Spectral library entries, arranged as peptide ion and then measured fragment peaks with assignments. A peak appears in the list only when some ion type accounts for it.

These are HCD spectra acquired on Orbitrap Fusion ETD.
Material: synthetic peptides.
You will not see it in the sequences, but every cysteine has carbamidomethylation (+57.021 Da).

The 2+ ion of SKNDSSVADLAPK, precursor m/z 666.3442
• 129.102   93 (y1-H2O)
• 147.112   9 (y1)
• 198.124   10 (b2-H2O)
• 201.123   32 (int(DL-CO))
• 216.134   53 (b2)
• 226.155   13 (y2-H2O)
• 229.117   10 (int(DL))
• 244.165   100 (y2)
• 315.202   19 (y3)
• 330.178   11 (b3)
• 428.286   27 (y4)
• 445.204   14 (b4)
• 543.313   9 (y5)
• 622.825   13 (y12^2)
• 657.339   21 (prec-H2O^2)
• 657.833   31 (prec-NH3^2)
• 886.386   17 (b9-H2O)
• 904.402   19 (b9)
• 1002.511   30 (y10)
• 1017.474   8 (b10)
• 1070.521   7 (b11-H2O)
• 1071.502   7 (b11-NH3)
• 1088.519   25 (b11)
• 1116.551   79 (y11)
How sure: 0.99

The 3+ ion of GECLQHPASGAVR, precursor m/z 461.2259
• 101.070   9 (imm Q)
• 102.055   14 (imm E)
• 110.071   29 (imm H)
• 133.043   22 (imm C(cam))
• 159.077   33 (a2)
• 175.119   21 (y1)
• 187.071   18 (b2)
• 329.188   18 (y7^2)
• 347.102   10 (b3)
• 388.710   13 (y8-H2O^2)
• 397.717   19 (y8^2)
• 402.183   9 (int(CLQ))
• 452.740   10 (y9-H2O^2)
• 453.236   17 (y9-NH3^2)
• 455.556   10 (prec-NH3^3)
• 489.281   13 (y5)
• 518.287   13 (y10^2)
• 560.317   12 (y6)
• 589.793   11 (y11-NH3^2)
• 598.305   35 (y11^2)
• 657.367   100 (y7)
• 794.431   19 (y8)
How sure: 0.99

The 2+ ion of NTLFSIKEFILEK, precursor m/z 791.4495
• 120.081   40 (imm F)
• 129.102   54 (y1-H2O)
• 130.086   26 (y1-NH3)
• 147.113   68 (y1)
• 188.104   24 (a2)
• 198.087   29 (b2-H2O)
• 216.098   96 (b2)
• 258.146   36 (y2-H2O)
• 276.156   44 (y2)
• 311.171   43 (b3-H2O)
• 329.182   71 (b3)
• 389.241   38 (y3)
• 627.360   48 (y10^2)
• 649.399   21 (y5)
• 683.903   54 (y11^2)
• 734.431   29 (y12^2)
• 760.420   21 (y6-H2O)
• 778.436   29 (y6)
• 782.446   46 (prec-H2O^2)
• 782.942   56 (prec-NH3^2)
• 906.529   63 (y7)
• 1080.573   34 (b9)
• 1106.649   100 (y9)
• 1193.658   24 (b10)
• 1253.719   87 (y10)
• 1366.808   35 (y11)
How sure: 0.99

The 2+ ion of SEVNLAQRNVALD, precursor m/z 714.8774
• 157.133   27 (int(LA-CO))
• 185.129   44 (int(LA))
• 189.088   37 (a2)
• 217.081   86 (b2)
• 247.128   50 (y2)
• 316.152   24 (b3)
• 430.195   29 (b4)
• 498.257   14 (b9-NH3^2)
• 506.764   37 (b9^2)
• 556.297   55 (b10^2)
• 687.390   39 (y6)
• 706.358   78 (prec-NH3^2)
• 815.442   31 (y7)
• 886.473   100 (y8)
• 999.561   36 (y9)
• 1012.522   27 (b9)
• 1083.605   26 (a10)
• 1111.591   55 (b10)
• 1113.604   29 (y10)
• 1182.620   99 (b11)
How sure: 0.99

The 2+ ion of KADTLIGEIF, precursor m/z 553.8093
• 102.055   6 (imm E)
• 120.081   48 (imm F)
• 166.086   71 (y1)
• 187.072   13 (int(AD))
• 197.129   3 (int(TL-H2O))
• 215.140   3 (int(TL))
• 279.170   24 (y2)
• 300.156   9 (int(IGE))
• 413.239   2 (int(LIGE))
• 443.252   4 (int(DTLI))
• 511.288   5 (b5-H2O)
• 529.298   13 (b5)
• 614.384   4 (a6)
• 624.370   5 (b6-H2O)
• 642.383   28 (b6)
• 699.405   15 (b7)
• 800.452   6 (a8)
• 810.434   12 (b8-H2O)
• 828.446   100 (b8)
• 913.539   8 (a9)
• 923.512   6 (b9-H2O)
• 941.530   37 (b9)
How sure: 0.99

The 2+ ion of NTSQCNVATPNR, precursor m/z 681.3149
• 175.119   12 (y1)
• 188.103   27 (a2)
• 198.087   5 (b2-H2O)
• 216.098   48 (b2)
• 369.187   8 (y3-NH3)
• 386.214   100 (y3)
• 413.177   5 (b4-H2O)
• 558.299   83 (y5)
• 564.767   4 (y10-H2O^2)
• 657.362   18 (y6)
• 771.409   29 (y7)
• 787.307   5 (b7-NH3)
• 804.328   4 (b7)
• 931.440   69 (y8)
• 1059.491   35 (y9)
• 1129.495   5 (y10-NH3)
• 1146.529   53 (y10)
How sure: 0.99